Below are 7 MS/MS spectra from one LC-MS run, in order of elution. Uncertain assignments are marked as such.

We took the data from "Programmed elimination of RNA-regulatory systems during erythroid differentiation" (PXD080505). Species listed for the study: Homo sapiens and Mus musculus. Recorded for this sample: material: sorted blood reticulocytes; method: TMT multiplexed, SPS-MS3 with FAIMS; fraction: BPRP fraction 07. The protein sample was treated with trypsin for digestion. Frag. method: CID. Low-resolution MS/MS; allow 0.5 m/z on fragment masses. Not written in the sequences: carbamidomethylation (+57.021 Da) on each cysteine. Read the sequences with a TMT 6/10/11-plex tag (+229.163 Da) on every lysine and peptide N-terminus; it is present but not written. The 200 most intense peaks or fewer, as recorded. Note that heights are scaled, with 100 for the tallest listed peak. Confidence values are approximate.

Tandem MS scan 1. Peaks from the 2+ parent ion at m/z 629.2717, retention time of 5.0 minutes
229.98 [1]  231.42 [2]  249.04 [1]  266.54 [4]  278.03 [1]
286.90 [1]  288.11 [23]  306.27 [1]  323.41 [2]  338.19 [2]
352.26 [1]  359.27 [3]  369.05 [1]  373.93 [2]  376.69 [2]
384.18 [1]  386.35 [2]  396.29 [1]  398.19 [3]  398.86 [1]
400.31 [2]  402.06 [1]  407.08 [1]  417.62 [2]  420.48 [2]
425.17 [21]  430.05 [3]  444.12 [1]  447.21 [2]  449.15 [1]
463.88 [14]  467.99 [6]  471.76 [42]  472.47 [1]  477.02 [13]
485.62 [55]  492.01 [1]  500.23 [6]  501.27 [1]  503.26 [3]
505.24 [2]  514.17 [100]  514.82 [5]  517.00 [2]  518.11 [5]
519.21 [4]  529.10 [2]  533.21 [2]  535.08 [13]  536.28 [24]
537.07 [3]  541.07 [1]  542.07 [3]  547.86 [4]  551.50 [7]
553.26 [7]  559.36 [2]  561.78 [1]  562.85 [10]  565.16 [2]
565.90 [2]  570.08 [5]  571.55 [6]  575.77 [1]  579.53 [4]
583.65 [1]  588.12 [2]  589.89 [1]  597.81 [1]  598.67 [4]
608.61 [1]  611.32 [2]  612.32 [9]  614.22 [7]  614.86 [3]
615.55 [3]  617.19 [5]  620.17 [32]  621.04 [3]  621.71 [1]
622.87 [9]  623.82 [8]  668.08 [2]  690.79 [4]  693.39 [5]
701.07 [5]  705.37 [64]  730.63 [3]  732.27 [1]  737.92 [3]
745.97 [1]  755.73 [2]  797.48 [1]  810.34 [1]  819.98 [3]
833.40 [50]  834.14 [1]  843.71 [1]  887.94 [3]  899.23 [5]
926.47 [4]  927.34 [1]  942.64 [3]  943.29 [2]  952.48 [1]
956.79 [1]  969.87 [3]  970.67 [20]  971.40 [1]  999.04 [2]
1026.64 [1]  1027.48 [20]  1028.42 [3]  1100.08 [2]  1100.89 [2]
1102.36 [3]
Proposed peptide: EACDQHGPD [firm, 99%]
Mods: only the fixed ones | Elemental formula: C47[13C]4H77N14[15N]O20S | Residues whose order the peaks leave open: A2-D4
Assignments:
288.11,y3
425.17,y4
553.26,y5
359.27,b1
705.37,b4
833.40,b5
485.62,b6 2+
1027.48,b7
514.17,b7 2+
562.85,b8 2+
536.28,y5-NH3
620.17,precursor-H2O 2+
1028.42,b7 isotope

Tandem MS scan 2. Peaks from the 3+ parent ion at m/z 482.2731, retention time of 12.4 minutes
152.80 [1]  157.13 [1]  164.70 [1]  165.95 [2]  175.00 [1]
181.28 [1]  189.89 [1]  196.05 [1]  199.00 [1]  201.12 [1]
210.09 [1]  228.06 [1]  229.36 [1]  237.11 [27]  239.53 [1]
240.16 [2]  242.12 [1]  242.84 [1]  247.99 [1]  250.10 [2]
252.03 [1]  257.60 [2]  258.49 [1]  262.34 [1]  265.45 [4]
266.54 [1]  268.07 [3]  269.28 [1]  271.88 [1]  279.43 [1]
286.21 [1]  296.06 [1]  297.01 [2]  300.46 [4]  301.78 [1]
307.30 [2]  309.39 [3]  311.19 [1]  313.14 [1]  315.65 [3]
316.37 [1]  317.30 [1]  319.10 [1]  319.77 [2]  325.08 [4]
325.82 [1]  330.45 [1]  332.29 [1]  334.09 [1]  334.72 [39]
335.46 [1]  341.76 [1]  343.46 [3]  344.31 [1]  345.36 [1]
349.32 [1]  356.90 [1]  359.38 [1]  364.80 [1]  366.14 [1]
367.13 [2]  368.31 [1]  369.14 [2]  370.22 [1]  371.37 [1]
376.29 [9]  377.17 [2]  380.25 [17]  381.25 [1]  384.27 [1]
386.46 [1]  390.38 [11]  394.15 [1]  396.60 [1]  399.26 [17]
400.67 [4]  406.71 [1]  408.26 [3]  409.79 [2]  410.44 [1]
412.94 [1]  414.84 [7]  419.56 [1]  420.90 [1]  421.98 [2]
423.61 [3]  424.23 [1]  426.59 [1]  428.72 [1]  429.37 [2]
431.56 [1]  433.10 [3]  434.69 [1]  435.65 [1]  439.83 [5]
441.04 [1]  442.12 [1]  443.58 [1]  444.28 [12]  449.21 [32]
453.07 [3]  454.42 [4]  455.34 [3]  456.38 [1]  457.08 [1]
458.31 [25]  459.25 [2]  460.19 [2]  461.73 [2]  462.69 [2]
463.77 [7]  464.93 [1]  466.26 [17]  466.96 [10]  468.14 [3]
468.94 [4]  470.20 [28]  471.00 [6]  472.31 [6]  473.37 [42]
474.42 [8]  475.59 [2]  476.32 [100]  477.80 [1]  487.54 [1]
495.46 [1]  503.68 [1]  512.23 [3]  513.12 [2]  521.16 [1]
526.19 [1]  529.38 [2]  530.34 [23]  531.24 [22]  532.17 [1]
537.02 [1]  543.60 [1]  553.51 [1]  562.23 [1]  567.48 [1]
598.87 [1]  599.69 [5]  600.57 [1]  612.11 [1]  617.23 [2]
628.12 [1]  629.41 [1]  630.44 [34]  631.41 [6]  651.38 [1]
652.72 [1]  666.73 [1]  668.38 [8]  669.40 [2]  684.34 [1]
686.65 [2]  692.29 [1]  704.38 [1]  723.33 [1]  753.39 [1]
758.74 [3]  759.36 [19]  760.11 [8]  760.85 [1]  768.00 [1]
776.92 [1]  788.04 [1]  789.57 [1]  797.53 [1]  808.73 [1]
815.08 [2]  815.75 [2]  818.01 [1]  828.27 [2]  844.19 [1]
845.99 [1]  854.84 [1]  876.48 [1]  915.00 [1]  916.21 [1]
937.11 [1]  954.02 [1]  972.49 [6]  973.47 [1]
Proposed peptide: ETAVES(-18.01)SGPK [fair, 70%] / ETAVESS(-18.01)GPK [speculative, 20%]
The peaks do not settle the modification site.
Assignments, taking the likeliest candidate:
376.29,y1
473.37,y2
237.11,y2 2+
530.34,y3
408.26,y6 2+
460.19,b2
630.44,b4
759.36,b5
380.25,b5 2+
414.84,b6 2+
972.49,b8
668.38,y5-H2O
334.72,y5-H2O 2+
399.26,y6-H2O 2+
476.32,precursor-H2O 3+
377.17,y1 isotope
474.42,y2 isotope
631.41,b4 isotope
669.40,y5-H2O isotope
973.47,b8 isotope

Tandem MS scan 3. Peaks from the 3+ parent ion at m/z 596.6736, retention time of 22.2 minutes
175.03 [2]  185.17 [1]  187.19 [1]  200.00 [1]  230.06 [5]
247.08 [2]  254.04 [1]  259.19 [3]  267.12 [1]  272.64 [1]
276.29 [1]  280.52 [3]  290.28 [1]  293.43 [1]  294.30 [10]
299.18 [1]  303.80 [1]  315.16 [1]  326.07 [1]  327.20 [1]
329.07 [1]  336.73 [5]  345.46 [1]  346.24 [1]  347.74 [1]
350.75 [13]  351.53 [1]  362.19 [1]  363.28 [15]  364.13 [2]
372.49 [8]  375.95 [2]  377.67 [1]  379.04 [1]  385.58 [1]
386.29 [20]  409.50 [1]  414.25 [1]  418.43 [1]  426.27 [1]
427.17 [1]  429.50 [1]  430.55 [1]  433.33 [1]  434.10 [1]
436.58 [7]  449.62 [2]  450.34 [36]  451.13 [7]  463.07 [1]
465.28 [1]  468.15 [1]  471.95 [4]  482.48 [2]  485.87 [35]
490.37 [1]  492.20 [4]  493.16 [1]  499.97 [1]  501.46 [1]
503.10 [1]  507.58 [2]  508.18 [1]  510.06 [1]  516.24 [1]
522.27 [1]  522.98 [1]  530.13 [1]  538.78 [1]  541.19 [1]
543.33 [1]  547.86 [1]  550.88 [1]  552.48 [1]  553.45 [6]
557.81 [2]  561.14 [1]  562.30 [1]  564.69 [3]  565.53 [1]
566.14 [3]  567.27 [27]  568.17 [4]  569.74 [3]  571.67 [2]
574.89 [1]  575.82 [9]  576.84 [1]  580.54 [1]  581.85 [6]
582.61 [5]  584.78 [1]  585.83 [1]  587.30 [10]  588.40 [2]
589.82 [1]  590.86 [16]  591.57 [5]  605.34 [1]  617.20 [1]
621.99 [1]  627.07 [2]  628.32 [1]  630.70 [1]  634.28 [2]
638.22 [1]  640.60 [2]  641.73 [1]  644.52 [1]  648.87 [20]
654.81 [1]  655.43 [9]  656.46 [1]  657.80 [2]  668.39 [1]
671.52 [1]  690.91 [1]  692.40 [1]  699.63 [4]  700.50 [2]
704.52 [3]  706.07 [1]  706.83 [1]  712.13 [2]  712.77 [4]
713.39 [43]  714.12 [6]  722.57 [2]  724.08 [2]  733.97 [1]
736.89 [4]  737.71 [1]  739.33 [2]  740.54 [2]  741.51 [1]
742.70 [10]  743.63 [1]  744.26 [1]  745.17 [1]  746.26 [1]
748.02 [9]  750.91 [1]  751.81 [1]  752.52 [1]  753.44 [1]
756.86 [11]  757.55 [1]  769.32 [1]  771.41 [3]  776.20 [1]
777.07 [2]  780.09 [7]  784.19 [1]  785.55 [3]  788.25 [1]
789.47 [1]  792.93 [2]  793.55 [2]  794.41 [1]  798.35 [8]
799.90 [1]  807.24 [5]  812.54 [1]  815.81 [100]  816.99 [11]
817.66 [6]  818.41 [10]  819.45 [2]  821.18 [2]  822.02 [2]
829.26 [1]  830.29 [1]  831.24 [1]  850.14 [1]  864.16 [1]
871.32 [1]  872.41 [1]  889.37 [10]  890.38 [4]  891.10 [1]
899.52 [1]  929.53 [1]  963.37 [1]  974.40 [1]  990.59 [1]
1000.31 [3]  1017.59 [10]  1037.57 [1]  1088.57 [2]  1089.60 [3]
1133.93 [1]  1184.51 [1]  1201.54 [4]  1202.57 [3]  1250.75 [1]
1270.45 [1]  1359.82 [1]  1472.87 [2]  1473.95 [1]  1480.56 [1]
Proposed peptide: KLAQAYYESTR [firm, 99%]
Mods: only the fixed ones | Elemental formula: C75[13C]8H132N18[15N]2O23 | Residues whose order the peaks leave open: T10-R11
Assignments:
363.28,y3
492.20,y4
655.43,y5
818.41,y6
889.37,y7
1017.59,y8
1088.57,y9
1201.54,y10
587.30,b1
294.30,b1 2+
350.75,b2 2+
771.41,b3
386.29,b3 2+
450.34,b4 2+
485.87,b5 2+
567.27,b6 2+
648.87,b7 2+
713.39,b8 2+
756.86,b9 2+
259.19,y2-NH3
704.52,b8-H2O 2+
748.02,b9-H2O 2+
590.86,precursor-H2O 3+
364.13,y3 isotope
493.16,y4 isotope
588.40,b1 isotope
656.46,y5 isotope
819.45,y6 isotope
890.38,y7 isotope
1202.57,y10 isotope

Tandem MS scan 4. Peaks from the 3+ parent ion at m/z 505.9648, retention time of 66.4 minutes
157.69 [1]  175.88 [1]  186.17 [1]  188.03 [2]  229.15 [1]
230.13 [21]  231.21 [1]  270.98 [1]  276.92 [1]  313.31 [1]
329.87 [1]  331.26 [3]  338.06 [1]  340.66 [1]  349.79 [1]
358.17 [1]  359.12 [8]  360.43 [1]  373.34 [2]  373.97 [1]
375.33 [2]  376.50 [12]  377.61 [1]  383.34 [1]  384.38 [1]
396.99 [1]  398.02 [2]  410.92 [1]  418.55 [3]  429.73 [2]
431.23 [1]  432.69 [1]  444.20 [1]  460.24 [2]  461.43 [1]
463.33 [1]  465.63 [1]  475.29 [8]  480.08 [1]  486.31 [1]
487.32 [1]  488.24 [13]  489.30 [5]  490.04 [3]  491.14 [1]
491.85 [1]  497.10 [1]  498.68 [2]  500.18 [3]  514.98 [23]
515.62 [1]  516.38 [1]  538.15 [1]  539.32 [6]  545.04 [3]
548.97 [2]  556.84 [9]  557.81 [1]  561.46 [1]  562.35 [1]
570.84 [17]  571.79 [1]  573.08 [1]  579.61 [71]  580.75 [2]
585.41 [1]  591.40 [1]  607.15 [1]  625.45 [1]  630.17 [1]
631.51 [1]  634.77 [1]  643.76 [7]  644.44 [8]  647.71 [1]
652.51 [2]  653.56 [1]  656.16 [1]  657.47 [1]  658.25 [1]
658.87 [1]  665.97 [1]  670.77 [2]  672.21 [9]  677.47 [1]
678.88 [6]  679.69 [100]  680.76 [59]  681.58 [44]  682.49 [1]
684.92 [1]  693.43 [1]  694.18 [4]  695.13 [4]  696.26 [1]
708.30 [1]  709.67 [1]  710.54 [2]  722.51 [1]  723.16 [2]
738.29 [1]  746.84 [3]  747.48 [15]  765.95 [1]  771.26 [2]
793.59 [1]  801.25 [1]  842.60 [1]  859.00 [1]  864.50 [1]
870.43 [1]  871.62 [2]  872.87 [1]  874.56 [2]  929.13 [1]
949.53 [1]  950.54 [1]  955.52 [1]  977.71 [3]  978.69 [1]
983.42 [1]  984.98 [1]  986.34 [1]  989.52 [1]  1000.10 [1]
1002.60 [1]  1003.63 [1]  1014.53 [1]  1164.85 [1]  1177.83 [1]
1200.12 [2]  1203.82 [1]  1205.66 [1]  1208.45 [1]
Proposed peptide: no confident match

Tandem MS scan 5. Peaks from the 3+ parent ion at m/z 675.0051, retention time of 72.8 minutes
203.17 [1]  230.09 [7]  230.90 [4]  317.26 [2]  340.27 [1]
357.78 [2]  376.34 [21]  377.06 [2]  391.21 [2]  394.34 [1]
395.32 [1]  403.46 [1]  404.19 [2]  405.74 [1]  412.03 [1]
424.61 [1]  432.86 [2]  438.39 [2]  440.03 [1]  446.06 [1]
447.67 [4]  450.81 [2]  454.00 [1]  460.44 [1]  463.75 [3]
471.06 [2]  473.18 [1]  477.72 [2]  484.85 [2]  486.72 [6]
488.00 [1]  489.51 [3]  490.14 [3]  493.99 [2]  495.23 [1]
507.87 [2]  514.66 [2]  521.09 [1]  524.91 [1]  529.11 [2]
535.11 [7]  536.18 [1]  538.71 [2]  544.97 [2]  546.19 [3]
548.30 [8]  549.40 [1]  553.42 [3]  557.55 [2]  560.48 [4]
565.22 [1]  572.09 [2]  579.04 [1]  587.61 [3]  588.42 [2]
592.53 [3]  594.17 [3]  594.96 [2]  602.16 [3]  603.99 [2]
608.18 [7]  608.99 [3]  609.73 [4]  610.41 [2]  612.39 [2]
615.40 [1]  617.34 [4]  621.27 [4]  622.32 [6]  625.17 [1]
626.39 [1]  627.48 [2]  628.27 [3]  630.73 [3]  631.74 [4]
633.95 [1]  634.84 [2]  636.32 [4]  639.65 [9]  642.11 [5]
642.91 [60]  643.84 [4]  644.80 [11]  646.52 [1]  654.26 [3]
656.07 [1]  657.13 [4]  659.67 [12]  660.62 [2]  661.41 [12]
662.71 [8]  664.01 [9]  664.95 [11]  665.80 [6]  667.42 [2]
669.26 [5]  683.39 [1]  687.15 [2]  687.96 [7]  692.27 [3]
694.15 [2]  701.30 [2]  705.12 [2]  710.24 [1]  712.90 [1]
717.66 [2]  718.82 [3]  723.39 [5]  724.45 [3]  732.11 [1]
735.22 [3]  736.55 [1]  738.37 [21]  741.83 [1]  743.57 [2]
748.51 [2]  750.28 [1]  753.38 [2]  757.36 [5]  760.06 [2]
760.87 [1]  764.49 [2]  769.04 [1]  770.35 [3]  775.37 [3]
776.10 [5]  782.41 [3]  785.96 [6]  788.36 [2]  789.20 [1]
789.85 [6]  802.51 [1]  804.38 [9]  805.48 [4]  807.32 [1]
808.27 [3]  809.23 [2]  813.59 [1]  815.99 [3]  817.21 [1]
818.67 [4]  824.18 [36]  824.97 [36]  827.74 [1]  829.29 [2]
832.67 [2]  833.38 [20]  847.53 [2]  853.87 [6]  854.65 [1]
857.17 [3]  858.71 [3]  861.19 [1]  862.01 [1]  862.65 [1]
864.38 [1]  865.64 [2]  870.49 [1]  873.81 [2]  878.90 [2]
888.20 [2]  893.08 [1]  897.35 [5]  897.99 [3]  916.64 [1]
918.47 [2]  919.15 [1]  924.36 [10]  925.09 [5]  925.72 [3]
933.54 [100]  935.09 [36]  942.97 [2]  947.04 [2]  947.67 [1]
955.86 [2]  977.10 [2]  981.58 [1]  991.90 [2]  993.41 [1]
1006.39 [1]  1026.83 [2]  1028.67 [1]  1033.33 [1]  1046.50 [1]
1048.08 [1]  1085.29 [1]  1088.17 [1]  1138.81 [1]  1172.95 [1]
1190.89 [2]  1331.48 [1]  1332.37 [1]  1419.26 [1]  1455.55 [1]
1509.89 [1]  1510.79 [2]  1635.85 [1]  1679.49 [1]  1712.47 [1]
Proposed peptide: SSCQIIQFMEGDK + a sodium ion in place of a proton (+21.982 Da) (site open) [tentative, 40%] / none of these [tentative, 60%]
Assignments:
376.34,y1
548.30,y3
489.51,y6 2+
553.42,y7 2+
853.87,y12 2+
317.26,b1
692.27,b4
918.47,b6
662.71,b9 2+
738.37,b10 2+
824.18,b12 2+
788.36,b5-NH3
549.40,y3 isotope
789.20,b5-NH3 isotope

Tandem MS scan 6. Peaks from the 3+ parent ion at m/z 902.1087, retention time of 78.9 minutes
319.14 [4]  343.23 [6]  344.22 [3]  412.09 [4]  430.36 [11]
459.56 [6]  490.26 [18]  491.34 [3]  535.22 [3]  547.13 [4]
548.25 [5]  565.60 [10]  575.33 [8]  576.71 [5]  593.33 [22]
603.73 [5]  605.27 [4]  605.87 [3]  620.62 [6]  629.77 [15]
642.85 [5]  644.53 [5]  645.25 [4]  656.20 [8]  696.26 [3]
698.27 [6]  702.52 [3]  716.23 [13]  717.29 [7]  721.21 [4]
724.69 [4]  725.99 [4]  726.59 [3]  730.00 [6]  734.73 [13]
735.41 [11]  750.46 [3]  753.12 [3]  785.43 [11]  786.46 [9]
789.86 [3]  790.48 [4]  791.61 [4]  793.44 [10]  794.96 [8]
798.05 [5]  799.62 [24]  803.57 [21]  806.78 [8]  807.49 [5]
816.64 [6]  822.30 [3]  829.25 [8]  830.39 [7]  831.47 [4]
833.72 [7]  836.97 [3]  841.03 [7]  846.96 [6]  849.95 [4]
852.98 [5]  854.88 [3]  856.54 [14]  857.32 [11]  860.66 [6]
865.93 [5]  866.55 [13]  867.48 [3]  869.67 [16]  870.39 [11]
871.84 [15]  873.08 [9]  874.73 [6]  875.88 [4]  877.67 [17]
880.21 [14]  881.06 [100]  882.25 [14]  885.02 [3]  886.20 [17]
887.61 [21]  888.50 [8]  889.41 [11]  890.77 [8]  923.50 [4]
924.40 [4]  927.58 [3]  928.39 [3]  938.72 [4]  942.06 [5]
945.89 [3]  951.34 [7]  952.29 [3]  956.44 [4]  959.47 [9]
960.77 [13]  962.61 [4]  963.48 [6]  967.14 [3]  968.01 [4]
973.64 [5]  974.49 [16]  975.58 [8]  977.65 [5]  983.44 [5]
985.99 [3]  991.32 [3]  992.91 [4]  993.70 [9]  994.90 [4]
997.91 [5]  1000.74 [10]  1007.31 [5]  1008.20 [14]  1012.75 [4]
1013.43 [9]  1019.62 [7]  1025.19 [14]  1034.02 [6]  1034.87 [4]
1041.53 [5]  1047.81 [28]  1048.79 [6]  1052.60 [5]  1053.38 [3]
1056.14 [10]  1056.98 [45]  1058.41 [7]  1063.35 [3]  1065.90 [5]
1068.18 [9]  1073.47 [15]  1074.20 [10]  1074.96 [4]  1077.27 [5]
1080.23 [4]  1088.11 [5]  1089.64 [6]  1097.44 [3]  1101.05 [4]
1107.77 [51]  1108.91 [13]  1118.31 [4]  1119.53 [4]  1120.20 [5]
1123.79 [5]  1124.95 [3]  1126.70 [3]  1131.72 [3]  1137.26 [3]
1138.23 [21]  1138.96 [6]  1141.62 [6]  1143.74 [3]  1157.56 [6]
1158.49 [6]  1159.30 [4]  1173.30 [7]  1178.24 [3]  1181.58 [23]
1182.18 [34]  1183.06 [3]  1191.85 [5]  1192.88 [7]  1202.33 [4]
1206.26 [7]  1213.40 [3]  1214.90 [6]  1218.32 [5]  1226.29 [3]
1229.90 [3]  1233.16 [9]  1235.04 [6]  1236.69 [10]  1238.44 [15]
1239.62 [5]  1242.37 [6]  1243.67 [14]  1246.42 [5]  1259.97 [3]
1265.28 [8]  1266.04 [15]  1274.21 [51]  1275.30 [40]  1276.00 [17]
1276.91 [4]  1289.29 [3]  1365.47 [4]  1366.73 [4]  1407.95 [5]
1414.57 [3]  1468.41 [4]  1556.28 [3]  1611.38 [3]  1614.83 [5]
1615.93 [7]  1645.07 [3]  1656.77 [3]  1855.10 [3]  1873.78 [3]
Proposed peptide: LSYPLGGGVPFEEGSCSPETLTR and a sodium ion in place of a proton (+21.982 Da), position not fixed by the fragments [good, 90%]
Assignments:
490.26,y4
716.23,y6
963.48,y8
1236.69,y11
1008.20,y19 2+
1056.98,y20 2+
1138.23,y21 2+
1181.58,y22 2+
343.23,b1
430.36,b2
593.33,b3
974.49,b8
1073.47,b9
734.73,b12 2+
799.62,b13 2+
871.84,b15 2+
1266.04,b22 2+
575.33,b3-H2O
785.43,b5-H2O or y7-H2O
803.57,b5 or y7
1107.77,y10 or b19 2+
491.34,y4 isotope
717.29,y6 isotope
975.58,b8 isotope

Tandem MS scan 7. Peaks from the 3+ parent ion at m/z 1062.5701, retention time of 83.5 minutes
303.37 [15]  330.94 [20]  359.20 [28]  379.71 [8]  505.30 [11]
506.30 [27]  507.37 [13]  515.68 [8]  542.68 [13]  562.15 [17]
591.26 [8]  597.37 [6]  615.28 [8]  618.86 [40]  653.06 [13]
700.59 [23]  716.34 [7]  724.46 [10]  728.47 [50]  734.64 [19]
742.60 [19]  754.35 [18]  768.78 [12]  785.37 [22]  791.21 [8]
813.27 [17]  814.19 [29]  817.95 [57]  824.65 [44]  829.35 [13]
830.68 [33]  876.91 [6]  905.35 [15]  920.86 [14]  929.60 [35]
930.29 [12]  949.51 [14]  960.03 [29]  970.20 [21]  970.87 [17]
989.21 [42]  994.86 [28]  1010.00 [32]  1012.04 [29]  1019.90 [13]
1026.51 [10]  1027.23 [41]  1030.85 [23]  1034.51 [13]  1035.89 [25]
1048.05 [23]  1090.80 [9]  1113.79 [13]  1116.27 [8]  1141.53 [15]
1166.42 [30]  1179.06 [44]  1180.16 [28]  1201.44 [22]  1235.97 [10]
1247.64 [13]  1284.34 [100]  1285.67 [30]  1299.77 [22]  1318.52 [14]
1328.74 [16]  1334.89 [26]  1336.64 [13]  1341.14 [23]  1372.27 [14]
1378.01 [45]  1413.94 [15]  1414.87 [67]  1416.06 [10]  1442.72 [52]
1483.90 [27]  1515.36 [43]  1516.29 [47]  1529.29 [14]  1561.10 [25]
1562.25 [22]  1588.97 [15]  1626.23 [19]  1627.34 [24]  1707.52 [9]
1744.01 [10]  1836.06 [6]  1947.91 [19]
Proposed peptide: EFLPILQEEPLPPLALVPFTEEEQR plus a sodium ion in place of a proton (+21.982 Da), site not determined [good, 90%]
Assignments:
303.37,y2
791.21,y6
1247.64,y10
1318.52,y11
813.27,y14 2+
1836.06,y16
1179.06,y20 2+
1235.97,y21 2+
1284.34,y22 2+
1341.14,y23 2+
359.20,b1
506.30,b2
970.20,b15 2+
1026.51,b16 2+
1378.01,b22 2+
1442.72,b23 2+
1113.79,y19-H2O 2+
591.26,a3
829.35,b5 or b12 2+